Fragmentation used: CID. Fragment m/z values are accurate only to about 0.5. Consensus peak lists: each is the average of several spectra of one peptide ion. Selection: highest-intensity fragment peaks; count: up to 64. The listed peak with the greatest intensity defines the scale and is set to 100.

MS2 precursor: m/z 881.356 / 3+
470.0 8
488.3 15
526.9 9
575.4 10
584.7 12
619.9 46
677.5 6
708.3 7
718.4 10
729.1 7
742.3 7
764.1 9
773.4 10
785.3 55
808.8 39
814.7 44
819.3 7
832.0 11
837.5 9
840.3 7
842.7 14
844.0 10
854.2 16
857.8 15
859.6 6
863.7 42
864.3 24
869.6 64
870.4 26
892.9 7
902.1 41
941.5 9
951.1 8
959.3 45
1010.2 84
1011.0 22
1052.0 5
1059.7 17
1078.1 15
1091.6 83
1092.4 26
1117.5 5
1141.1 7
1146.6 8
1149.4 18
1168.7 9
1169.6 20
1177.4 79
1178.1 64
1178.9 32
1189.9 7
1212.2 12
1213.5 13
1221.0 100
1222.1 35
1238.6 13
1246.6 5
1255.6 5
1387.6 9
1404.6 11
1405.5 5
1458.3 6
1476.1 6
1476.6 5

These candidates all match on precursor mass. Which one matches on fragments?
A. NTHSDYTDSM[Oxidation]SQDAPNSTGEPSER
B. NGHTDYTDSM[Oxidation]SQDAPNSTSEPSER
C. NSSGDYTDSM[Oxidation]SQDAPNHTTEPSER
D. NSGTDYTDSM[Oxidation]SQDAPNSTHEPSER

The answer is NSSGDYTDSM[Oxidation]SQDAPNHTTEPSER, option C.

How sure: secure
Fragment assignments: 1221.0 = y22²⁺, 1010.2 = y18²⁺, 1091.6 = y19²⁺, 1177.4 = y21²⁺, 785.3 = y14²⁺ or y21³⁺, 619.9 = y11²⁺, 959.3 = y17²⁺, 814.7 = y22³⁺, 902.1 = y16²⁺, 1149.4 = y20²⁺ or y10-H2O, 488.3 = y4, 1078.1 = b20²⁺, 1238.6 = y11, 1212.2 = y22-H2O²⁺, 1404.6 = b13, 718.4 = y6, 844.0 = b16²⁺, 1168.7 = y21-H2O²⁺, 819.3 = y7, 892.9 = y16-H2O²⁺, 840.3 = b8, 708.3 = b7-NH3, 677.5 = y12²⁺, 1117.5 = b21-H2O²⁺, 1255.6 = y23-H2O²⁺, 1405.5 = b13+i